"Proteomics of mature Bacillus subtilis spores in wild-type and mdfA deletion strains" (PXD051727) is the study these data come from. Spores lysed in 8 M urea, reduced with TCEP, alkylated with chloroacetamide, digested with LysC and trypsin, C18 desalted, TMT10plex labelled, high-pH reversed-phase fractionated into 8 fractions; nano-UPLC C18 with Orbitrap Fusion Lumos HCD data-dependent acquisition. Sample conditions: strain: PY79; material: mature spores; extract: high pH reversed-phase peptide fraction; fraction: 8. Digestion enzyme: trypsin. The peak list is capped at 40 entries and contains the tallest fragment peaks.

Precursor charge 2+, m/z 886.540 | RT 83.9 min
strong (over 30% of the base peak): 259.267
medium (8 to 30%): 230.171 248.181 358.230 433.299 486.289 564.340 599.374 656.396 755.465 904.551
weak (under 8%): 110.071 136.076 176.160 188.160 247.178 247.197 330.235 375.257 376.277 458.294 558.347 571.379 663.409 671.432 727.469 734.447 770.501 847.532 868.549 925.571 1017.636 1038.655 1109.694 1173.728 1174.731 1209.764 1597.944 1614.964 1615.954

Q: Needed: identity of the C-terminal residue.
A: K, lysine.

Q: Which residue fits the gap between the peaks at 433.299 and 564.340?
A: Gap 131.041: methionine (M), residue mass 131.040.

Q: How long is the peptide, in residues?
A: It contains 13 residues.

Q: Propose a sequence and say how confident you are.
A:
1) [+229.1629]-QQIGVIGLAVMGK[+229.1629] | 90%

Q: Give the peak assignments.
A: tag ion 230.171 | a1 330.235 | b1 358.230 | y1 376.277 | y2 433.299 | a2 458.294 | b2 486.289 | y3 564.340 | a3 571.379 | b3 599.374 | b4 656.396 | y4 663.409 | a5 727.469 | y5 734.447 | b5 755.465 | y6 847.532 | b6 868.549 | y7 904.551 | b7 925.571 | y8 1017.636 | b8 1038.655 | b9 1109.694 | y10 1173.728 | y10 M+1 1174.731